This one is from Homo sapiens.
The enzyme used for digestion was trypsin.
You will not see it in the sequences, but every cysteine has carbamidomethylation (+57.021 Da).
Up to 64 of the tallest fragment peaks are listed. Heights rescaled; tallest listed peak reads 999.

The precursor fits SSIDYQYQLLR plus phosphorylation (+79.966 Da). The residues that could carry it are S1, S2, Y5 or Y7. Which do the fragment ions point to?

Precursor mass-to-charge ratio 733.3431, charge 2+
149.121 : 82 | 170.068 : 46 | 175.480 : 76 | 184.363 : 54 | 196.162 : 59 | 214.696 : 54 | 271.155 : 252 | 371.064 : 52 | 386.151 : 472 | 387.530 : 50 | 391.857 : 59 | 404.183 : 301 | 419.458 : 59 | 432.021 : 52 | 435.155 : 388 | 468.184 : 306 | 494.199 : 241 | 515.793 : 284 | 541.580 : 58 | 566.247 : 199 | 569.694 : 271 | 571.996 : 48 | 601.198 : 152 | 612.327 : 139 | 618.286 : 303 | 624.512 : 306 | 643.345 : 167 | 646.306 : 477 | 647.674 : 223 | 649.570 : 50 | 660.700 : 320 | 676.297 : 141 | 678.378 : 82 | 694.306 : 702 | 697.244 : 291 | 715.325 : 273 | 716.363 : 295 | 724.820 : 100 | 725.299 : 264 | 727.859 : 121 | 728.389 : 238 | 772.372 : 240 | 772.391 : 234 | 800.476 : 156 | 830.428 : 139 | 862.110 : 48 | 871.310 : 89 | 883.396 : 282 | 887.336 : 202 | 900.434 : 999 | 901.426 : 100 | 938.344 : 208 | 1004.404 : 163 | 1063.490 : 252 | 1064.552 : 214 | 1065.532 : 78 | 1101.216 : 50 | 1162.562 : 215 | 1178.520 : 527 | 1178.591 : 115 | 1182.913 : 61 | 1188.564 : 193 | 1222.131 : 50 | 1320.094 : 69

Compatible with b6 at 694.306, y5 at 772.372 and y6 at 900.434: Y7. Not compatible: Y5. b6 at 694.306, y6 at 900.434 and y8 at 1178.520 will fit Y7 but will not fit S2. The ions b6 at 694.306, y6 at 900.434 and y8 at 1178.520 fit Y7 and not S1. SSIDYQY[+79.9663]QLLR, with Y7 as the site.

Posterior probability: 99%
Fragment matches: 772.372 -> y5 | 900.434 -> y6 | 1063.490 -> y7 | 1178.520 -> y8 | 646.306 -> y9++ | 566.247 -> b5 | 694.306 -> b6 | 883.396 -> y6-NH3 | 676.297 -> b6-H2O | 724.820 -> prec-NH3++